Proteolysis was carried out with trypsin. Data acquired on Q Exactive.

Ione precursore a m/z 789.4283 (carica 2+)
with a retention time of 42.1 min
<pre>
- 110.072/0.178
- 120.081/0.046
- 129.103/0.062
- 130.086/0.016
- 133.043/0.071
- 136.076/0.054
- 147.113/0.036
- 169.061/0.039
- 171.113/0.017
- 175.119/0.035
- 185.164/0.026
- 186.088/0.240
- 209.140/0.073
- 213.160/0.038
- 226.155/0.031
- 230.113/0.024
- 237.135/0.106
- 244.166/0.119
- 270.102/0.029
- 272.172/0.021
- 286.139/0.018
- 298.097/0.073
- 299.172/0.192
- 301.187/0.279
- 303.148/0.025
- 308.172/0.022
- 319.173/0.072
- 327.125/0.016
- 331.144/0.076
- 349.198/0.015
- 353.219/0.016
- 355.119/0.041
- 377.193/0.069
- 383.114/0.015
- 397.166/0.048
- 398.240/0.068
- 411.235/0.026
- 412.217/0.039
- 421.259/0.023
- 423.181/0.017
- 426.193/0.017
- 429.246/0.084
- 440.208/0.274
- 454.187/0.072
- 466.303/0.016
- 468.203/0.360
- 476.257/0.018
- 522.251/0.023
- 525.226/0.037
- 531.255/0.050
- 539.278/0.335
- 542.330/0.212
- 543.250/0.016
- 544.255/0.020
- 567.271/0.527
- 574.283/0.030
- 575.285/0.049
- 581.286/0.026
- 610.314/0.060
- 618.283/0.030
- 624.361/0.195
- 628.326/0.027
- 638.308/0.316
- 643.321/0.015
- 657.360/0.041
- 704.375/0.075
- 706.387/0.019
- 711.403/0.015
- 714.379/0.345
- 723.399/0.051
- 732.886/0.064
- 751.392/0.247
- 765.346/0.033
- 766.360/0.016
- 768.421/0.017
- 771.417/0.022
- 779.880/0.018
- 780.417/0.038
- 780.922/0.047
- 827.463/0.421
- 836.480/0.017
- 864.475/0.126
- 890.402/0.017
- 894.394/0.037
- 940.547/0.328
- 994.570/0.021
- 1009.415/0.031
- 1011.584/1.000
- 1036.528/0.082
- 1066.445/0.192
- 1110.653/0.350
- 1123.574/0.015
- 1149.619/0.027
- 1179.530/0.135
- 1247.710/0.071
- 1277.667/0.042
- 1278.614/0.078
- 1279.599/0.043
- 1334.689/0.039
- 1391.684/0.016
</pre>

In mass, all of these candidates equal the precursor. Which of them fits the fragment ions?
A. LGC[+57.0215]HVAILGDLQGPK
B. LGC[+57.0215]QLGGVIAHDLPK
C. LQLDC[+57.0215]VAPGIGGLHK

A, which is LGC[+57.0215]HVAILGDLQGPK. Ion types: b and y; matched: 26 for A, 9 for B and 3 for C.

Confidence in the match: very strong
Fragment ions: H immonium 110.07 | y1-H2O 129.10 | y1-NH3 130.09 | C(cam) immonium 133.04 | y1 147.11 | b2 171.11 | HV-CO internal 209.14 | y2-H2O 226.16 | HV internal 237.14 | y2 244.17 | C[+57.0215]H-CO internal 270.10 | LGD internal 286.14 | C[+57.0215]H internal 298.10 | y3 301.19 | a3 303.15 | HVA internal 308.17 | b3 331.14 | GC[+57.0215]H internal 355.12 | C[+57.0215]HV internal 397.17 | y4-H2O 411.24 | y4-NH3 412.22 | HVAI internal 421.26 | y4 429.25 | a4 440.21 | GC[+57.0215]HV internal 454.19 | b4 468.20 | a5 539.28 | y5 542.33 | b5 567.27 | a6 610.31 | y12++ 624.36 | b6 638.31 | y6 657.36 | y13++ 704.38 | y7 714.38 | a7 723.40 | y14++ 732.89 | b7 751.39 | parent-H2O++ 780.42 | parent-NH3++ 780.92 | y8 827.46 | a8 836.48 | b8 864.48 | y9 940.55 | y10 1011.58 | b10 1036.53 | y11 1110.65 | b11 1149.62 | y12 1247.71 | b12 1277.67 | b13 1334.69
Looks chimeric with: GQIVLGDEFSPDGSR/2 at m/z 788.88, with y1 175.12 | b2 186.09 | b3 299.17 | y3 319.17 | b4 398.24 | y5 531.26 | y6 618.28 | y7 765.35 | y8 894.39 | y9 1009.42 | y10 1066.45 | y11 1179.53 | y12 1278.61 | y13 1391.68